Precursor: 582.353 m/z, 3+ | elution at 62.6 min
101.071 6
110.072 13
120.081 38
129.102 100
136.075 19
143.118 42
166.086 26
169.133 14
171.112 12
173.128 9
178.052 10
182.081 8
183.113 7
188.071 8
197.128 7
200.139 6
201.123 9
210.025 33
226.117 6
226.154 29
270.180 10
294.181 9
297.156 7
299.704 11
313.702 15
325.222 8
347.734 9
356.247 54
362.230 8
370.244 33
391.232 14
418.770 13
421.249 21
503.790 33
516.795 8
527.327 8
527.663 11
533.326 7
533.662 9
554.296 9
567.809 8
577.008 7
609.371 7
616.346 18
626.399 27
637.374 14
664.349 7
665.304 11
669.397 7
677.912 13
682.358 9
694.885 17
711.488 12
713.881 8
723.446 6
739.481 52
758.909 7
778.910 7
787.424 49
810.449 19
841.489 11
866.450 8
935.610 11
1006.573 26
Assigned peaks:
* 101.071 = immonium Q
* 120.081 = immonium F
* 136.075 = immonium Y
* 166.086 = y1
* 294.181 = y2
* 313.702 = b5^2+
* 325.222 = int. PVK
* 370.244 = b6^2+
* 391.232 = y3
* 418.770 = b7^2+
* 503.790 = y8^2+
* 554.296 = y4
* 609.371 = b5-17
* 616.346 = int. PVKQY
* 626.399 = b5
* 669.397 = b11-17^2+
* 677.912 = b11^2+
* 682.358 = y5
* 711.488 = a6
* 739.481 = b6
* 810.449 = y6
* 935.610 = b8
* 1006.573 = y8
Shortlist: {"KERVLIPVKQYPKF": "very high"}
Mods: none | Chemical formula: C84H137N21O19 | Share of listed intensity explained: 40% | Cleavages seen: 9 of 13 | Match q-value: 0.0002 | Protein: KH domain-containing, RNA-binding, signal transduction-associated protein 1 (KHDRBS1, Q07666) | Location: 157-170 | Organism: Homo sapiens | Precursor neutral mass: 1744.037 Da | Order not shown by the fragments: K1-L5

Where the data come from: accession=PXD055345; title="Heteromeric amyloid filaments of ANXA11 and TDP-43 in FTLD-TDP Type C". Sample organism: Homo sapiens. Recorded for this sample: material: prefrontal cortex, sarkosyl-insoluble filament extract; clinical group: FTLD-TDP type C; extract: sarkosyl-insoluble, chymotrypsin digest; fraction: 4. The proteins were cleaved with chymotrypsin. The mass spectrometer used was Q Exactive Plus, with HCD as the fragmentation method.